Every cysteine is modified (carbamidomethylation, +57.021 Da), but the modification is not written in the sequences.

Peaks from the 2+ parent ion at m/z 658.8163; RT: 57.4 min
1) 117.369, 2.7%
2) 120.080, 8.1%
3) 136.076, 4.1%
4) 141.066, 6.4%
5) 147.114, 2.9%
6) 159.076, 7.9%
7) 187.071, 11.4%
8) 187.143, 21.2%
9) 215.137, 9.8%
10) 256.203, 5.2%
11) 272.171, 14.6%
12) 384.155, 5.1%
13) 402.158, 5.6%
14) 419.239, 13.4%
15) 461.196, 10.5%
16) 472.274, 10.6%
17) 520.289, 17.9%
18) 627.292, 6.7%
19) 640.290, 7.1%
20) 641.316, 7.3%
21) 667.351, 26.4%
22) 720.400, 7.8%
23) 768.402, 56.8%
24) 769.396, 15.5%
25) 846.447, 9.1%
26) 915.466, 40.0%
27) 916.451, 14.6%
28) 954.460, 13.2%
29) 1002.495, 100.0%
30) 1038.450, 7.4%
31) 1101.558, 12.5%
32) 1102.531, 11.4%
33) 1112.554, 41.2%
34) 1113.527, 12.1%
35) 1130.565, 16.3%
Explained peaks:
  272.17 y2
  419.24 y3
  520.29 y4
  667.35 y5
  768.40 y6
  915.47 y7
  1002.50 y8
  1130.57 y9
  187.07 b2
  402.16 b4
  1112.55 y9-18
  1113.53 y9-17
  384.16 b4-18
  159.08 a2
  120.08 imm F
Possible sequences:
* GEQSFTFTFPR (confidence 0.99)
Modified residues: none | Calculated monoisotopic mass: 1315.6197 Da | Precursor error: -1.3 ppm | Bonds covered: 8 of 10 | Measured neutral mass: 1315.618 Da | Order not fixed by the main ion series: G1-E2, P10-R11

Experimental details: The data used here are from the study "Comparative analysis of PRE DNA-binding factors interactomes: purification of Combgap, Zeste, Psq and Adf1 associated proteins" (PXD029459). Material from Drosophila melanogaster was analysed. Sample details: strain: S2 cells; material: nuclear extract; extract: immunoprecipitation eluate. Proteins were cut into peptides with trypsin. Acquisition instrument: Orbitrap Fusion Lumos.